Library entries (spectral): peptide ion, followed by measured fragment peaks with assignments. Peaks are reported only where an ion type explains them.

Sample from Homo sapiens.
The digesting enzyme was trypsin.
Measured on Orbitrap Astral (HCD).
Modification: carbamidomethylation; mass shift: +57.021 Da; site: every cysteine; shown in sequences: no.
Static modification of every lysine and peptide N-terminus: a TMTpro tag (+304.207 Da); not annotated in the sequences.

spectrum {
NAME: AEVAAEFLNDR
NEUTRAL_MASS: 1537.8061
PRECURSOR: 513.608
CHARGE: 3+
875.472:232 = b6,864.415:285 = y7,793.384:590 = y6,775.372:62 = y6-H2O,746.431:369 = b5,675.397:450 = b4,664.344:209 = y5,604.361:656 = b3,
576.365:88 = a3,517.270:593 = y4,505.297:999 = b2,477.298:175 = a2,404.190:420 = y3,387.161:71 = y3-NH3,376.254:281 = b1,273.121:53 = y2-NH3,
201.088:56 = internal AE,175.118:884 = y1,120.080:483 = Imm-F
}
Chance of being right: 99%

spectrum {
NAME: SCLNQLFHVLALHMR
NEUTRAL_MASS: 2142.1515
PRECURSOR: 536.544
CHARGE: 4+
976.546:77 = y8,839.485:267 = y7,750.406:81 = b10-NH3^2+,740.418:517 = y6,731.389:234 = y12-NH3^2+,723.404:103 = y6-NH3,674.370:107 = y11-NH3^2+,627.337:371 = y5,
610.311:98 = y5-NH3,552.275:999 = b2,534.268:73 = b2-H2O,524.279:93 = a2,443.217:216 = y3,420.249:88 = y7^2+,398.216:76 = internal LFH,392.246:115 = b1,
306.160:86 = y2,285.133:238 = internal FH,237.132:68 = internal HV,209.139:71 = internal HV-CO,110.070:277 = Imm-H
}
Chance of being right: 99%

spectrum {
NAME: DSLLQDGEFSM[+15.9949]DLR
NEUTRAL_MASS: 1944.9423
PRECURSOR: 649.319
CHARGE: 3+
1162.592:84 = b8,1085.451:103 = y9,1021.454:314 = y9-CH4SO,913.422:151 = y7,906.428:171 = y8-CH4SO,849.408:114 = y7-CH4SO,784.373:226 = y6,733.437:407 = b4,
720.362:150 = y6-CH4SO,705.443:87 = a4,637.291:92 = y5,620.355:999 = b3,592.362:316 = a3,507.273:579 = b2,420.244:102 = b1,302.100:97 = internal DGE,
288.201:484 = y2,271.179:109 = y2-NH3,175.118:335 = y1,158.094:90 = y1-NH3,120.080:370 = Imm-F
}
Chance of being right: 99%

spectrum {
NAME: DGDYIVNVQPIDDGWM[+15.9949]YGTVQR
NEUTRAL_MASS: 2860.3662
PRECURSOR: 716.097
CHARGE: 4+
1056.507:138 = y8,1049.511:101 = y9-CH4SO,967.503:226 = b6,870.410:309 = y7,868.432:416 = b5,832.375:356 = y14-H2O^2+,755.354:999 = b4,723.374:405 = y6,
711.846:283 = parent-NH3^4+,592.290:543 = b3,560.313:235 = y5,543.289:144 = y5-NH3,528.754:264 = y8^2+,420.242:120 = b1,402.248:164 = y3,326.173:120 = internal PID,
303.179:208 = y2,136.076:306 = Imm-Y
}
Chance of being right: 99%